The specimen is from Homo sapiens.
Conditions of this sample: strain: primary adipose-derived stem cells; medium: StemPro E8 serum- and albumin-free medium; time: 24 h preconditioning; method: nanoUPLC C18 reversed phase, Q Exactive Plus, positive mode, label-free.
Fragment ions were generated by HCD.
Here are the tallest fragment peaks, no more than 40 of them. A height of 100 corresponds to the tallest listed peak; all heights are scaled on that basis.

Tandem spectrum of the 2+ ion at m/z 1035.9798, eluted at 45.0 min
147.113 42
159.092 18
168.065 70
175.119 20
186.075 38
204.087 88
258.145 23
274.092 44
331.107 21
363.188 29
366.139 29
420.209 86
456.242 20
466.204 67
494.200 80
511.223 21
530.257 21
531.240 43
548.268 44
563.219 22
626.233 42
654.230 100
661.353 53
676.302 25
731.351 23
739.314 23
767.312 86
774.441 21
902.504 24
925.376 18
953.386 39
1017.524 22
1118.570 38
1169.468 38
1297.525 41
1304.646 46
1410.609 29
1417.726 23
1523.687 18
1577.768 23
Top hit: [Gln->pyro-Glu]-QSGTHC[Carbamidomethyl]LWTDQLLQGSEK
Confidence in the match: very high
Modified residues: cyclisation to pyroglutamate on the N-terminus and carbamidomethylation on C6 | Chemical formula: C88H135N25O31S | Error: -1.3 ppm | Explained intensity: 70% | Backbone bonds with an ion: 12 of 17 | Protein match: Metalloproteinase inhibitor 1 (TIMP1, P01033) | Position in protein: 163-180 | Precursor neutral mass: 2069.945 Da
Interpreted peaks: 147.11 = y1, 159.09 = immonium W, 258.15 = y2-H2O, 363.19 = y3, 420.21 = y4, 466.20 = a5, 494.20 = b5, 530.26 = y5-H2O, 531.24 = y5-NH3, 548.27 = y5, 626.23 = a6, 654.23 = b6, 661.35 = y6, 767.31 = b7, 774.44 = y7, 902.50 = y8, 953.39 = b8, 1017.52 = y9, 1118.57 = y10, 1169.47 = b10, 1297.53 = b11, 1304.65 = y11, 1410.61 = b12, 1417.73 = y12, 1523.69 = b13, 1577.77 = y13